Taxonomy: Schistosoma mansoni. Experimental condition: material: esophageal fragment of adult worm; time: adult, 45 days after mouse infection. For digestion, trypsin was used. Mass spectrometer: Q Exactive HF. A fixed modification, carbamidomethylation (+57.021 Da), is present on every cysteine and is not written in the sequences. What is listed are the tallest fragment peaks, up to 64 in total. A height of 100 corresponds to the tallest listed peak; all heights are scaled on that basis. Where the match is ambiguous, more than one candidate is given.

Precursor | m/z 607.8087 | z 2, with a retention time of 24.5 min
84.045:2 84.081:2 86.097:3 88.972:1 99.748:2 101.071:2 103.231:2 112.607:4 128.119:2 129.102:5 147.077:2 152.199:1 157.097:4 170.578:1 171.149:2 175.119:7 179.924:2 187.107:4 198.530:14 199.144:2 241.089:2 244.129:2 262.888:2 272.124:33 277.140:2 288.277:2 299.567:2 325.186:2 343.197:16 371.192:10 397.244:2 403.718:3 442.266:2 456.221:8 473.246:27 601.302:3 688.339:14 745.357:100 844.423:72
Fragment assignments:
m/z 745.357: y7
m/z 844.423: y8
m/z 272.124: b3
m/z 473.246: y4
m/z 343.197: a4
m/z 688.339: y6
m/z 371.192: b4
m/z 456.221: y4-NH3
m/z 175.119: y1
m/z 129.102: a2
m/z 157.097: b2
m/z 601.302: y5
m/z 171.149: int. VV-CO
m/z 101.071: imm Q
m/z 84.045: imm Q-NH3
m/z 244.129: a3
m/z 199.144: int. VV
Peptide candidates: {"VGDVVGSQPSNR": "firm"}
Elemental formula: C49H83N17O19
Monoisotopic mass: 1213.6051 Da
Precursor error: -1.9 ppm
Intensity explained: 84%
Cleavages seen: 8 of 11
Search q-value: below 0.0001
Neutral mass: 1213.603 Da
Residues the ladder does not order: V1-G2, P9-N11